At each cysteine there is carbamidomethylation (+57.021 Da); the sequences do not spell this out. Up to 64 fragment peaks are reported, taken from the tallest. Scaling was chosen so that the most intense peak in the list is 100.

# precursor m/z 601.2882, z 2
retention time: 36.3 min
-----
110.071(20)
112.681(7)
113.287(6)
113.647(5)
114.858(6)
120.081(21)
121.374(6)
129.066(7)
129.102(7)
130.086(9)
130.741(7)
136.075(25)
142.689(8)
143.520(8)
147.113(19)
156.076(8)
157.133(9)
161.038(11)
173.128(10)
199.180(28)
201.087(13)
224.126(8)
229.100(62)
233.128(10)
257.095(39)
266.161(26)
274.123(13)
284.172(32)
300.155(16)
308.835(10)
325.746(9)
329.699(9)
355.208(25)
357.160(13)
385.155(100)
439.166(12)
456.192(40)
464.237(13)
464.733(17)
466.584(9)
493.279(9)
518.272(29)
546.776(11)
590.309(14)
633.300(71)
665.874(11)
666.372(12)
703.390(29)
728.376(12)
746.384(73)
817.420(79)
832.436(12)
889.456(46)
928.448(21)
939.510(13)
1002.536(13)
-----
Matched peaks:
385.155	b3
817.420	y7
746.384	y6
633.300	y5
456.192	b4
284.172	y2
518.272	y4
266.161	y2-H2O
136.075	imm Y
355.208	y3
928.448	y8
110.071	imm H
147.113	y1
464.733	y8^2+
300.155	internal ALD
274.123	b2
357.160	a3
439.166	b4-NH3
728.376	y6-H2O
130.086	y1-NH3
129.102	y1-H2O
Top candidate: CIQ(-nh3)ALDYAHK
Reliability: moderate
Observed mass: 1200.562 Da

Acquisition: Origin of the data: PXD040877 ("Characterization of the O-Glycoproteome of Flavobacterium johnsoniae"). The sample derives from Flavobacterium johnsoniae UW101. The peptides come from proteins digested with trypsin. The instrument in this experiment was Orbitrap Fusion Lumos.